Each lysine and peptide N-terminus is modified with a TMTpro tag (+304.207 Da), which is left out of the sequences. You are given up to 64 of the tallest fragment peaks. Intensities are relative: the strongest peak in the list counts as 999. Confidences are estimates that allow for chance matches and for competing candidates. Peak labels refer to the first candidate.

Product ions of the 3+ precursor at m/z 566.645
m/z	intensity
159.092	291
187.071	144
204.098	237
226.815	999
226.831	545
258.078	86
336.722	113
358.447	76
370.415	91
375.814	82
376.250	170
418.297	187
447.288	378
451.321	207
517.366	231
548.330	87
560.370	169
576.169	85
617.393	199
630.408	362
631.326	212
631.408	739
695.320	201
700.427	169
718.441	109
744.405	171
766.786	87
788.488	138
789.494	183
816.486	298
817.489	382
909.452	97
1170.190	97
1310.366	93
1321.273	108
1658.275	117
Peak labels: [(695.320, "y5"), (909.452, "y7 +TL"), (376.250, "b1 +A"), (447.288, "b2 +A"), (560.370, "b3 +L"), (617.393, "b4 +G"), (718.441, "b5 +T"), (631.326, "y5-CH4SO"), (744.405, "y6-CH4SO"), (700.427, "b5-H2O")]
Proposed sequence: AALGTATLM(+15.99)ELMR (prob. 65%); alternatively AALGTATLMELM(+15.99)R (prob. 35%)
These differ only in where the modification sits.
Species: Bdellovibrio bacteriovorus; Measured neutral mass: 1696.913 Da

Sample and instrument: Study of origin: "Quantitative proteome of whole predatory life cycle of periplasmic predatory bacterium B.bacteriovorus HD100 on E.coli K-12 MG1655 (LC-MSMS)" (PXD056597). Sample source (organism): Bdellovibrio bacteriovorus HD100. Conditions of this sample: strain: HD100 and K-12 MG1655; material: cell pellet; genotype: wild type; medium: Ca/HEPES buffer. The protease here was trypsin. The instrument was Orbitrap Fusion Lumos.